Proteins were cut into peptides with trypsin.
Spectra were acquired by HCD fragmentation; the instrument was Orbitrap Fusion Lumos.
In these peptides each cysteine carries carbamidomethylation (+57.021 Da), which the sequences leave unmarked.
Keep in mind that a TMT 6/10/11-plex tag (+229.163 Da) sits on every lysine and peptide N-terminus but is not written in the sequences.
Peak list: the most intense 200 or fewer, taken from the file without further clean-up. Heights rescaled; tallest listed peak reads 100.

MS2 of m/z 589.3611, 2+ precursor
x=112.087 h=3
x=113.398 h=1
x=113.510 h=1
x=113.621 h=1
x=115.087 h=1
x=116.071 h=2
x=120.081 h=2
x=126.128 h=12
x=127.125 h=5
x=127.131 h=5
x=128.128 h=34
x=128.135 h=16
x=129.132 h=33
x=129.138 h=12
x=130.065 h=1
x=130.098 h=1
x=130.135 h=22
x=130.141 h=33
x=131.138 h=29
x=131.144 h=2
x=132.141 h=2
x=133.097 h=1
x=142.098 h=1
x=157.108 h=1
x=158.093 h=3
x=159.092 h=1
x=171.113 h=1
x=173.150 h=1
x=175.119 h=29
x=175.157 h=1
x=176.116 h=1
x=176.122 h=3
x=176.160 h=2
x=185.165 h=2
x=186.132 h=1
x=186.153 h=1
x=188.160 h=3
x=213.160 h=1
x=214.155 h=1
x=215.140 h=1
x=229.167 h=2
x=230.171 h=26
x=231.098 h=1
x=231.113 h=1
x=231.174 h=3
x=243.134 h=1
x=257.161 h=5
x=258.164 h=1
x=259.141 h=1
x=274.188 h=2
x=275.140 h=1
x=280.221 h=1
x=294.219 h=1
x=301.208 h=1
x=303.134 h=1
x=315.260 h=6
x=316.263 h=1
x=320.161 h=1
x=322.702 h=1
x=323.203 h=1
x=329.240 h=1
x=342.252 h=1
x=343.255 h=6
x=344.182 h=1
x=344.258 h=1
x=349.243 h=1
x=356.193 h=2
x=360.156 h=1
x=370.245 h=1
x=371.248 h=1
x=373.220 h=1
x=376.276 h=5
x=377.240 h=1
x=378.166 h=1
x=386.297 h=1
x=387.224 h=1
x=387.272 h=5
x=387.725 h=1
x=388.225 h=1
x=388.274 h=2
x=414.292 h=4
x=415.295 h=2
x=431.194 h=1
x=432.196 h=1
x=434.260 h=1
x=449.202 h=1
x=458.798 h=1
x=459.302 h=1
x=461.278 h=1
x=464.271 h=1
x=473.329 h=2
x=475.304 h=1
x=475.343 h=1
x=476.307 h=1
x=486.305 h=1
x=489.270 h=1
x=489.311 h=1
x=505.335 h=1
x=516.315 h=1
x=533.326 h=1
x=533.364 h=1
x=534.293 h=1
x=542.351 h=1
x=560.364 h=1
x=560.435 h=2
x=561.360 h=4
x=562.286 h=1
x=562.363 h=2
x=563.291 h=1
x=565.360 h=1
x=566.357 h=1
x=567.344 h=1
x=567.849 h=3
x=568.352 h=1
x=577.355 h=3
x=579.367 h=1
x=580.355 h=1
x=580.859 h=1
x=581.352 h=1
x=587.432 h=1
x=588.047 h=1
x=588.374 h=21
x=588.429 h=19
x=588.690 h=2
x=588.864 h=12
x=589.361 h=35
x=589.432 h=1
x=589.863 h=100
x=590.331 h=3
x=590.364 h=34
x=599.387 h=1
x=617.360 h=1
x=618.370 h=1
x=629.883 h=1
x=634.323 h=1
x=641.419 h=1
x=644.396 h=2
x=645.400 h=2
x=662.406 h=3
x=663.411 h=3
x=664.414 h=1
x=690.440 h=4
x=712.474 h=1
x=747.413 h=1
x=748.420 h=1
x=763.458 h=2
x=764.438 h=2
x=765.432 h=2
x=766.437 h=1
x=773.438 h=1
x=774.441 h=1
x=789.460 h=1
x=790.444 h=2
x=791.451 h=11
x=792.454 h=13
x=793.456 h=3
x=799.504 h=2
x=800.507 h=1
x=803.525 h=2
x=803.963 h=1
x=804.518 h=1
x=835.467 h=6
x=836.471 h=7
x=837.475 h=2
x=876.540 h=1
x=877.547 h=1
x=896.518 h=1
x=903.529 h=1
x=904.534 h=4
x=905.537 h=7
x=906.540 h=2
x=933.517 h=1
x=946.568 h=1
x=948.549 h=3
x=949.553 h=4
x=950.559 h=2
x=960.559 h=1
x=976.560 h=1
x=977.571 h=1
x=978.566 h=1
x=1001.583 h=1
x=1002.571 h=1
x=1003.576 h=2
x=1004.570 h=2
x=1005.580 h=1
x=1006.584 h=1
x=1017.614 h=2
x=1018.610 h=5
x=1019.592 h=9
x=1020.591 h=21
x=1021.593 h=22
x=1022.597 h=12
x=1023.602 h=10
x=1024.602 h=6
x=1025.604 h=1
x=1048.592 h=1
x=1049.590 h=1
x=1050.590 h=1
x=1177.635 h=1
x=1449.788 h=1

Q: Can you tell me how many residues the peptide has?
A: The peptide is 8 residues long.

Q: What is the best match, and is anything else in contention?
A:
1. LAFTELVR, very high

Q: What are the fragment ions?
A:
- 112.087: Imm-R-NH3
- 120.081: Imm-F
- 126.128: reporter
- 127.125: reporter
- 127.131: reporter
- 128.128: reporter
- 128.135: reporter
- 129.132: reporter
- 129.138: reporter
- 130.135: reporter
- 130.141: reporter
- 131.138: reporter
- 131.144: reporter
- 132.141: reporter M+1
- 157.108: y1-H2O+
- 158.093: y1-NH3+
- 175.119: y1+
- 176.122: y1+ M+1
- 230.171: intact tag
- 231.174: intact tag M+1
- 257.161: y2-NH3+
- 258.164: y2-NH3+ M+1
- 274.188: y2+
- 315.260: a1+
- 316.263: a1+ M+1
- 320.161: internal AFT
- 343.255: b1+
- 344.182: internal TEL
- 344.258: b1+ M+1
- 360.156: internal FTE-H2O
- 370.245: y3-NH3+
- 371.248: y3-NH3+ M+1
- 378.166: internal FTE
- 386.297: a2+
- 387.272: y3+
- 388.274: y3+ M+1
- 414.292: b2+
- 415.295: b2+ M+1
- 449.202: internal AFTE
- 516.315: y4+
- 533.364: a3+
- 561.360: b3+
- 562.363: b3+ M+1
- 580.355: prec-H2O++
- 589.361: prec++
- 617.360: y5+
- 618.370: y5+ M+1
- 644.396: b4-H2O+
- 662.406: b4+
- 663.411: b4+ M+1
- 664.414: b4+ M+2
- 763.458: a5+
- 773.438: b5-H2O+
- 791.451: b5+
- 835.467: y7+
- 876.540: a6+
- 904.534: b6+
Looks chimeric with: FSIIIPTR, charge 2, m/z 588.37; its peaks: y3+ 373.220, b2+ 464.271, y4+ 486.305, b3+ 577.355, y5+ 599.387, b4+ 690.440, y6+ 712.474, y7+ 799.504, b5+ 803.525